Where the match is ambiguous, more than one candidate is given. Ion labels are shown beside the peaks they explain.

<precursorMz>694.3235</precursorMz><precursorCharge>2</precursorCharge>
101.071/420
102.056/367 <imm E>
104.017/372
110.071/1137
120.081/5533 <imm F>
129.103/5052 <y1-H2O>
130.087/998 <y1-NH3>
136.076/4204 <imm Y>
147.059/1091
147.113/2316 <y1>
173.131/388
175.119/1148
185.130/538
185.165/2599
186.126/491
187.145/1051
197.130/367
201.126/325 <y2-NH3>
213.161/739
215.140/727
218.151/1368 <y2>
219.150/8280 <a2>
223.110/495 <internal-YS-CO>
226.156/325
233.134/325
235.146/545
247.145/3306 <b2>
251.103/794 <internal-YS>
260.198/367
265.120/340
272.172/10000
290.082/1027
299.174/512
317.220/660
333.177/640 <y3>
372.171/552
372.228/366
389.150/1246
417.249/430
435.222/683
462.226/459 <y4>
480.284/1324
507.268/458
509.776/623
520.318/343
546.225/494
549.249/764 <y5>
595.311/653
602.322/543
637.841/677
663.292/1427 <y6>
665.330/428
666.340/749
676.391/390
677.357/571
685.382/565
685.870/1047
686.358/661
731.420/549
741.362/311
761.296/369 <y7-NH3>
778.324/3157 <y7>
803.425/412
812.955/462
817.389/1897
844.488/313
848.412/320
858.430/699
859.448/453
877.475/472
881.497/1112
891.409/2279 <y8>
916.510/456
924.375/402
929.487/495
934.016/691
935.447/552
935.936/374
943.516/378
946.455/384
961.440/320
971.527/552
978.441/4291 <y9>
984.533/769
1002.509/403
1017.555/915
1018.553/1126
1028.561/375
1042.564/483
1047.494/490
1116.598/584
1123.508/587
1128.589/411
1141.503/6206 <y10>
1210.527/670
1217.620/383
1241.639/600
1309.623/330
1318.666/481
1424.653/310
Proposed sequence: FVYSIDNSEDAK [0.99]
Calculated monoisotopic mass: 1386.6303 Da
Precursor mass error: +1.5 ppm
Intensity explained: 47%
Order taken from the database: F1-V2

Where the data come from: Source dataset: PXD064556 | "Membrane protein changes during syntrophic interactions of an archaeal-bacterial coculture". The study covers Nitratidesulfovibrio vulgaris str. Hildenborough and Methanococcus maripaludis S2. Conditions of this sample: treatment: monoculture; material: whole cells; medium: CCMA medium, anaerobic, 37 °C; time: stationary phase. For digestion, trypsin was used. Instrument used: Orbitrap Exploris 480. Fragmentation used: HCD.